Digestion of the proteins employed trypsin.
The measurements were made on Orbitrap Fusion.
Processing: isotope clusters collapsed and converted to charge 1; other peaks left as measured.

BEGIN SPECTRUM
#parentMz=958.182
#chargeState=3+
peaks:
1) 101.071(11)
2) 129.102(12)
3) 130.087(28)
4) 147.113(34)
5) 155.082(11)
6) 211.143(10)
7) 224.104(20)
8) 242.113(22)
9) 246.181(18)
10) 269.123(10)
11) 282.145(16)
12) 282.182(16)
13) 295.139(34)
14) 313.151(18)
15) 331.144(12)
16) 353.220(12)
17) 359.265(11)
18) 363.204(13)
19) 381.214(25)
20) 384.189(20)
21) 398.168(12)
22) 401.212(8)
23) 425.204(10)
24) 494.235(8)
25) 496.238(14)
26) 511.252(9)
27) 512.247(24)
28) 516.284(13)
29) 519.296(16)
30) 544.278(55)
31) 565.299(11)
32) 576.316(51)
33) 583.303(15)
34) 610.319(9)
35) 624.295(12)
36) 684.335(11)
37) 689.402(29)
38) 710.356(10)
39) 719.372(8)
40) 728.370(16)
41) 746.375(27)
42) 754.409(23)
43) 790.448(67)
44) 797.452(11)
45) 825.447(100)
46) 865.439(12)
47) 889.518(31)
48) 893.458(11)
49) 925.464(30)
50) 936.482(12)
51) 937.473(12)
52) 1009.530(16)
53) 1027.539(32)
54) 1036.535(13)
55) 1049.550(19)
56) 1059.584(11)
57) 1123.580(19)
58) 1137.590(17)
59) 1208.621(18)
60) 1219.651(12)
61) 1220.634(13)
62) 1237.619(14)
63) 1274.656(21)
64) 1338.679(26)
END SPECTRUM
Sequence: VAPGNELVIAHGNGPQVGLLALQGAAYDK (highly likely)
Formula: C128H206N36O39; Calculated monoisotopic mass: 2871.5243 Da; Matched intensity: 17%; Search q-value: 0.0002; Measured neutral mass: 2871.524 Da
Annotated peaks: {"imm(Q)": 101.071, "y1-H2O": 129.102, "y1-NH3": 130.087, "y1": 147.113, "y3": 425.204, "y4": 496.238, "y10-H2O++": 516.284, "y6": 624.295, "y8": 865.439, "y9": 936.482, "y10": 1049.550, "y12": 1219.651, "y25++": 1274.656}